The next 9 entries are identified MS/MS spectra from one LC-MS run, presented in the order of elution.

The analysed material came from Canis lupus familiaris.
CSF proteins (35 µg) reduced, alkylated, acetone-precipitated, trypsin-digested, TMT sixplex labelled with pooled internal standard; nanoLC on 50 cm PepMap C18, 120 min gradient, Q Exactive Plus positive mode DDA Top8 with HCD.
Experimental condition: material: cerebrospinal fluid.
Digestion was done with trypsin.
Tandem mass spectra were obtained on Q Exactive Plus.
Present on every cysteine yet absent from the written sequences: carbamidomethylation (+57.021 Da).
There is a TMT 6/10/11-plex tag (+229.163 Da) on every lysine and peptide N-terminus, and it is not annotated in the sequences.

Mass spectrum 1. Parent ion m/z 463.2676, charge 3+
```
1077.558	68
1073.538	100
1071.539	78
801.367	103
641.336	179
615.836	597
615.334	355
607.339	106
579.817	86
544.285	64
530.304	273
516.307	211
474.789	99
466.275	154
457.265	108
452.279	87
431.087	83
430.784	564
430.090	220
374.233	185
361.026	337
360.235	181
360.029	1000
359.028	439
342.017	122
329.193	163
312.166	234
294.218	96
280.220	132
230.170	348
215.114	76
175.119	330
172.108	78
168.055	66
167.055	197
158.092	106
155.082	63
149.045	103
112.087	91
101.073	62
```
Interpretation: KCPSQPGR (confidence 0.99)
Fragment annotation: whole tag (230.170); y1 (175.119); b5²⁺ (530.304); y3-NH3 (312.166); b2²⁺ (374.233); y6 (641.336); y3 (329.193); b4²⁺ (466.275); prec-H2O³⁺ (457.265); b7²⁺ (607.339); y1-NH3 (158.092); y7 (801.367); b1²⁺ (294.218); immonium R-NH3 (112.087); y2-NH3 (215.114); y5 (544.285)

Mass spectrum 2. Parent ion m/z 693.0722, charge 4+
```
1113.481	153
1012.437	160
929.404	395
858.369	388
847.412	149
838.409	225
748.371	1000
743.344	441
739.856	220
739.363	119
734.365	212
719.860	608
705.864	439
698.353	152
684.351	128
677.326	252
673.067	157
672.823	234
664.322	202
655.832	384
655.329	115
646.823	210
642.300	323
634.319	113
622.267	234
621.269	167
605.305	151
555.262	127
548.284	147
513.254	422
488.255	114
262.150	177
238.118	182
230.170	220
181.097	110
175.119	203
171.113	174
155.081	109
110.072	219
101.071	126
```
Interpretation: EEARPPGEGGTQGPTM[+15.9949]ADTEGGHSR (confidence 0.98)
Fragment annotation: b13²⁺ (748.371); b12²⁺ (719.860); y7 (743.344); y5 (513.254); y9 (929.404); y8 (858.369); b11²⁺ (655.832); y6 (642.300); b15-H2O²⁺ (838.409); whole tag (230.170); b13-NH3²⁺ (739.856); immonium H (110.072); b11-H2O²⁺ (646.823); y1 (175.119); y2 (262.150); b10²⁺ (605.305); b15²⁺ (847.412); b8²⁺ (548.284); immonium Q (101.071); b13-H2O²⁺ (739.363); b2 (488.255); internal-PG (155.081)

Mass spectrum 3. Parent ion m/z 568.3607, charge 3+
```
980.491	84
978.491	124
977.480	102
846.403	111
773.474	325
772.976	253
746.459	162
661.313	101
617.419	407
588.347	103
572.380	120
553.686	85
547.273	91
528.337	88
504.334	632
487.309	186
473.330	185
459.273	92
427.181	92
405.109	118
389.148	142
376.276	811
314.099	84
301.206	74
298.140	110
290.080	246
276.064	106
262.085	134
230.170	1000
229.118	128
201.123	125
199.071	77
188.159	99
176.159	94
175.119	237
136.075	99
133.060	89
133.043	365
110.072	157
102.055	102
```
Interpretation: TQTPKAEIK (confidence 0.90)
Fragment annotation: whole tag (230.170); y1 (376.276); y6²⁺ (572.380); immonium E (102.055); b2 (459.273)

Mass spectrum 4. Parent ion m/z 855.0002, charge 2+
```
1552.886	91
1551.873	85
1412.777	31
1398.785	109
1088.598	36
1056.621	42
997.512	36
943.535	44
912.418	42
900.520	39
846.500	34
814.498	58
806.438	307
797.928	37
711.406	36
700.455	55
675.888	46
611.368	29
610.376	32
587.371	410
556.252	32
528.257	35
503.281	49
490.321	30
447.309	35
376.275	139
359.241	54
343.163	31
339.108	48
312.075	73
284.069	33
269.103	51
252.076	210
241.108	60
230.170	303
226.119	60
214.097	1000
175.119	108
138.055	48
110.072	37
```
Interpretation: GKTEAYLEAIR (confidence 0.90)
Fragment annotation: whole tag (230.170); y1 (175.119); y3 (359.241); b8²⁺ (675.888); b9²⁺ (711.406); prec-NH3²⁺ (846.500); b7²⁺ (611.368)

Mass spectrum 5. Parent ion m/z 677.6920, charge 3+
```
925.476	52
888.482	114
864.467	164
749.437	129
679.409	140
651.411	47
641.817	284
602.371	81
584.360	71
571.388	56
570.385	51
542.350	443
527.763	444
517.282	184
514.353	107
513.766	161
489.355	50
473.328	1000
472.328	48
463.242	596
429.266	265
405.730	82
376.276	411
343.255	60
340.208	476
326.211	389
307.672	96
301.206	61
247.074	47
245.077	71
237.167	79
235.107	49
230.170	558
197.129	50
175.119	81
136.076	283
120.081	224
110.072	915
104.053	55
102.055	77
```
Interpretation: AQLHMDEIDFEPK (confidence 0.99)
Fragment annotation: y2 (473.328); immonium H (110.072); b6²⁺ (463.242); whole tag (230.170); b4²⁺ (340.208); b7²⁺ (527.763); b3 (542.350); y1 (376.276); b9²⁺ (641.817); b2 (429.266); immonium F (120.081); y5 (864.467); b4 (679.409); y4 (749.437); a3 (514.353); b5²⁺ (405.730); y3 (602.371); y2²⁺ (237.167); immonium E (102.055); internal-DE (245.077); y3-H2O (584.360); b1 (301.206); immonium M (104.053); b6 (925.476); internal-MD (247.074); a4 (651.411)

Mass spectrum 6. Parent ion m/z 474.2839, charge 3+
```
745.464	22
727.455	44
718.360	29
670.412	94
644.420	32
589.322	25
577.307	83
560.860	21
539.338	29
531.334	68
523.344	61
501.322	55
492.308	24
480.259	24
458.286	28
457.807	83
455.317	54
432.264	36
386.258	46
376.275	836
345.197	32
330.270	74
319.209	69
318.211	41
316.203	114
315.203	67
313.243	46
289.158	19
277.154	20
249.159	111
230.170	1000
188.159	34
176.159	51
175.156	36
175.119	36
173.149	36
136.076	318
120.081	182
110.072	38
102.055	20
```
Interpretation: TTVITVPTGFR (confidence 0.90)
Fragment annotation: whole tag (230.170); immonium F (120.081); y5 (577.307); b3 (531.334); b5-H2O (727.455); b2 (432.264); y1 (175.119); b4 (644.420); y4 (480.259); b5 (745.464); y5²⁺ (289.158)

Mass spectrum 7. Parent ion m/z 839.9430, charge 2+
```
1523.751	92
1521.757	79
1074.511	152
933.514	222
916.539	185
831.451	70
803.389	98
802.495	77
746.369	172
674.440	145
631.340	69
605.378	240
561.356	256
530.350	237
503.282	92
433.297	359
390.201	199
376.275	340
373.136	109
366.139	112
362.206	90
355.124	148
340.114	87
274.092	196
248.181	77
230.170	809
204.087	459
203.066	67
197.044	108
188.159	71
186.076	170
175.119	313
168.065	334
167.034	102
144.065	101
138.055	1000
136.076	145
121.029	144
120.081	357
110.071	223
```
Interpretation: CLQDGVGDVAFLR (confidence 0.99)
Fragment annotation: whole tag (230.170); immonium F (120.081); y1 (175.119); y5 (605.378); y9 (933.514); b1 (390.201); b4 (746.369); b8 (1074.511); b5 (803.389); b2 (503.282); a1 (362.206); b3 (631.340)

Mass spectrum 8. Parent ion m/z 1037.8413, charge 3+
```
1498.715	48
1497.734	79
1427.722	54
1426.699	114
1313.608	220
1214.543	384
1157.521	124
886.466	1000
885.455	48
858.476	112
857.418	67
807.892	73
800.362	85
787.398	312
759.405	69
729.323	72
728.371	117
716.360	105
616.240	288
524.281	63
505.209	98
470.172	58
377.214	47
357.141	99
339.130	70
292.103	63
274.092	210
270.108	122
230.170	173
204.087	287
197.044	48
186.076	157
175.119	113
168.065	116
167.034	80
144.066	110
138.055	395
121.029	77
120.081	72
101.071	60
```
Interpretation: MGPSNAVPGDSMQLAIVGGNEEGFFTTR (confidence 0.90)
Fragment annotation: b7 (886.466); y11 (1214.543); b6 (787.398); internal-PGDSMQ (616.240); y12 (1313.608); whole tag (230.170); y10 (1157.521); internal-PGD (270.108); y6 (728.371); y13 (1426.699); y1 (175.119); a7 (858.476); b5 (716.360); internal-PGDS (357.141); y14 (1497.734); immonium F (120.081); a6 (759.405); y7 (857.418); y4 (524.281); immonium Q (101.071); y3 (377.214)

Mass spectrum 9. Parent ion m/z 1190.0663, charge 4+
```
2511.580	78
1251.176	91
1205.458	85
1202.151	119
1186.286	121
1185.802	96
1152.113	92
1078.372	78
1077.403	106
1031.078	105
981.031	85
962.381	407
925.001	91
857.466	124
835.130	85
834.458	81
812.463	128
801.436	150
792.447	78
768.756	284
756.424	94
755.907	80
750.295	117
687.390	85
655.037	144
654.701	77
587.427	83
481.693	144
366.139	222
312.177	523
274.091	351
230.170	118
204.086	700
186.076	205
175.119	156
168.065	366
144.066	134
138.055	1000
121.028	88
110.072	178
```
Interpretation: KFPSSTFEQISHLVNEVVSLTETCCAEGADPDCYDHR (confidence 0.90)
Fragment annotation: y2 (312.177); y7 (962.381); immonium H (110.072); y1 (175.119); b17³⁺ (801.436); y7²⁺ (481.693); b10²⁺ (812.463); whole tag (230.170); y5 (750.295); y8 (1077.403); prec-NH3⁴⁺ (1185.802); b16²⁺ (1152.113); b18²⁺ (1251.176); b14³⁺ (687.390); y10 (1205.458); b13²⁺ (981.031); b1 (587.427); b18³⁺ (834.458); b9²⁺ (755.907)